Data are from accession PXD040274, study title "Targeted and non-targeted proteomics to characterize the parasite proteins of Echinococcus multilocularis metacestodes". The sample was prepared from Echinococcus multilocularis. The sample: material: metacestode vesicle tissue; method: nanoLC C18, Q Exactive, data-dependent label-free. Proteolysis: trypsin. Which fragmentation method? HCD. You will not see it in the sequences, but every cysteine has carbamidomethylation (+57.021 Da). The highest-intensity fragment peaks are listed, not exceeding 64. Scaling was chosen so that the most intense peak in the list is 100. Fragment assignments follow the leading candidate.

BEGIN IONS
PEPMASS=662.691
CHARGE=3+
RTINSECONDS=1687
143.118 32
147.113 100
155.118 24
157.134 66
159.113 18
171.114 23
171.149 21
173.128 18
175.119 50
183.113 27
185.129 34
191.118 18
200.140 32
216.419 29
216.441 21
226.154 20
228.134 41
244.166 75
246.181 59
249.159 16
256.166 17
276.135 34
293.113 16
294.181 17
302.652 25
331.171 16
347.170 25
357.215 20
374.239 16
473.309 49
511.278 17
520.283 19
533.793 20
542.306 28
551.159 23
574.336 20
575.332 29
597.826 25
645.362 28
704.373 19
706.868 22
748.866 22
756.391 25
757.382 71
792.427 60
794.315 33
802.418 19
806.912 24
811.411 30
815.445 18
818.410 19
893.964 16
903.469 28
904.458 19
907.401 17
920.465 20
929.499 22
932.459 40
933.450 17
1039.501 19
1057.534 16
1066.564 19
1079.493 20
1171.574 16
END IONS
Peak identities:
147.113 y1 +K
246.181 y2 +V
374.239 y3 +Q
473.309 y4 +V
645.362 y6 +GD
792.427 y7 +F
1057.534 y9 +HQ
1171.574 y10 +N
706.868 y12++ +LQ
756.391 y13++ +V
893.964 y15++ +FQ
929.499 y16++ +A
200.140 b2 +KA
574.336 b5 +FQV
1066.564 b9
533.793 b9++
597.826 b10++ +Q
757.382 b13++ +FGD
806.912 b14++ +V
357.215 y3-NH3
903.469 y8-NH3
183.113 b2-NH3
748.866 b13-NH3++
228.134 internal QV
276.135 internal FQ
347.170 internal AFQ
Ranking:
  KAFQVLQNHQFGDVQVK | secure
PTMs: none
Bonds covered: 13 of 16
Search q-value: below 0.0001
Precursor neutral mass: 1985.051 Da
Residues the ladder does not order: F3-Q4, L6-Q7, G12-D13